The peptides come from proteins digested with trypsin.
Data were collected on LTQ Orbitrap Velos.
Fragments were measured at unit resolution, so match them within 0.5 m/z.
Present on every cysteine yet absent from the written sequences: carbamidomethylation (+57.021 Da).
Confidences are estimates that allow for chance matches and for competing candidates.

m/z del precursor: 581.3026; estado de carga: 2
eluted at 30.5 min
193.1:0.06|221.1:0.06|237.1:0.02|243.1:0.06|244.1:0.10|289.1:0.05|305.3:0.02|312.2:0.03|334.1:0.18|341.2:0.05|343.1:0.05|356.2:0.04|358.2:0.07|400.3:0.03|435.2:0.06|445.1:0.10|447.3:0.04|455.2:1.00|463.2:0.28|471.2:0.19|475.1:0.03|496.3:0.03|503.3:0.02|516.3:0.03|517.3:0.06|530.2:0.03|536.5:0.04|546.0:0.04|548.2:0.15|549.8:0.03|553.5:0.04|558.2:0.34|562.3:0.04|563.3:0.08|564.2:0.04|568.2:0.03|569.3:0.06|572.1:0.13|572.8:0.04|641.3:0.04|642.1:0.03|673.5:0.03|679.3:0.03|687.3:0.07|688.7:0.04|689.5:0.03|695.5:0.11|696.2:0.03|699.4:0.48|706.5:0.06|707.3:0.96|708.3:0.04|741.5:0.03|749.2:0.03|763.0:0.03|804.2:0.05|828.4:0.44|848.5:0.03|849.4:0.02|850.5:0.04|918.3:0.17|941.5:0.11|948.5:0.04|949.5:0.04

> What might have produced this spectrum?
GYLELMPNPK
Estimated confidence: 0.99
Next best: -

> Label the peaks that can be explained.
{"244.1": "y(2)", "358.2": "y(3)", "455.2": "y(4)", "699.4": "y(6)", "828.4": "y(7)", "941.5": "y(8)", "471.2": "y(8)(2+)", "221.1": "b(2)", "334.1": "b(3)", "463.2": "b(4)", "707.3": "b(6)", "918.3": "b(8)", "569.3": "y(5)-17", "445.1": "b(4)-18", "558.2": "b(5)-18", "193.1": "a(2)", "435.2": "a(4)", "548.2": "a(5)", "679.3": "a(6)", "572.1": "parent-18(2+)", "708.3": "b(6) iso1"}

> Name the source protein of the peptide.
Lengsin (Lgsn, Q7TT51), residues 174 to 183.

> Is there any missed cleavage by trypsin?
Count: 0.

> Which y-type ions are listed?
y2, y3, y4, y6, y7 and y8.

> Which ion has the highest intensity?
The annotation at m/z 455.2 is y(4), which stands for the last 4 residues (PNPK), charge 1+.